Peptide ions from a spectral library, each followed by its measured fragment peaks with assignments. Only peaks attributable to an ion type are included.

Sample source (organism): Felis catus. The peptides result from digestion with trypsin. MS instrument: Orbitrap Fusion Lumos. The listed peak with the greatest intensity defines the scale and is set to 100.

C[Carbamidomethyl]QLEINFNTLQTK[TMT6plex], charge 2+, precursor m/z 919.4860
* 102.055|24 immonium E
* 133.042|29 a1
* 230.169|62 whole tag
* 289.096|100 b2
* 376.275|48 y1
* 385.155|11 b3-17
* 402.179|46 b3
* 477.323|60 y2
* 514.195|14 b4-17
* 531.222|21 b4
* 588.350|14 y3-17
* 605.380|38 y3
* 644.304|12 b5
* 718.464|32 y4
* 819.510|34 y5
* 933.552|35 y6
* 1080.627|33 y7
* 1194.663|56 y8
* 1307.746|18 y9
* 1436.796|17 y10
Assignment confidence: 99%